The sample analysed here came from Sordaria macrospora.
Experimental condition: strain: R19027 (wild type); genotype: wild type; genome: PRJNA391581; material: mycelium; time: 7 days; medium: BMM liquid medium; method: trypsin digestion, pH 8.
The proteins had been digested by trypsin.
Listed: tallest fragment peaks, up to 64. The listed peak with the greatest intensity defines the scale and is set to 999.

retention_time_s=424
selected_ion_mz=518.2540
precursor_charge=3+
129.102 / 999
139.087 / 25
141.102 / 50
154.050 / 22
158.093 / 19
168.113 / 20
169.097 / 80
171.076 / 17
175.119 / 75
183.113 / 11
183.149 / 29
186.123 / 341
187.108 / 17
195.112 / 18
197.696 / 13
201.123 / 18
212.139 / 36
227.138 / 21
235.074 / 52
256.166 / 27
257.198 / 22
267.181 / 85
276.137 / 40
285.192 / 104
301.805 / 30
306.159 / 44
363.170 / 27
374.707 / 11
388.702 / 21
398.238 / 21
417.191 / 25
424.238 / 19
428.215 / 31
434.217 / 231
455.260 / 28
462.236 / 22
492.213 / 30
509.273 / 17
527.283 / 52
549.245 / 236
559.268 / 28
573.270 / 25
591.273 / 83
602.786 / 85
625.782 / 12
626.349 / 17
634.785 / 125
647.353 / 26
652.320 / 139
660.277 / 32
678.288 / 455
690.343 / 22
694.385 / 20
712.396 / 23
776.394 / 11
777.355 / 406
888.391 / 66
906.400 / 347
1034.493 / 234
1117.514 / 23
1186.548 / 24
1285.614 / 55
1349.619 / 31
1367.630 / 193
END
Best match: GKVSM[Oxidation]KEVEDQMR
Reliability: firm, 99%
PTMs: oxidation on M5 | Formula: C62H109N19O23S2 | Calculated mass: 1551.7385 Da | Backbone bonds with an ion: 11 of 12 | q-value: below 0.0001 | Measured neutral mass: 1551.740 Da | Order taken from the database: G1-K2
Labelled peaks: 158.093 [y1-NH3+], 168.113 [b2-H2O+], 169.097 [b2-NH3+], 175.119 [y1+], 186.123 [b2+], 187.108 [internal-VS], 235.074 [internal-SM[Oxidation]], 257.198 [a3+], 267.181 [b3-H2O+], 276.137 [internal-M[Oxidation]K], 285.192 [b3+], 306.159 [y2+], 363.170 [internal-SM[Oxidation]K], 388.702 [b7++], 417.191 [y3-NH3+], 434.217 [y3+], 455.260 [b5-CH4SO+], 462.236 [internal-KVSM[Oxidation]], 492.213 [internal-SM[Oxidation]KE], 549.245 [y4+], 559.268 [y9-CH4SO++], 591.273 [y9++], 602.786 [y10-CH4SO++], 625.782 [y10-H2O++], 634.785 [y10++], 647.353 [b6+], 660.277 [y5-H2O+], 678.288 [y5+], 712.396 [b7-CH4SO+], 776.394 [b7+], 777.355 [y6+], 888.391 [y7-H2O+], 906.400 [y7+], 1034.493 [y8+], 1349.619 [y11-H2O+], 1367.630 [y11+]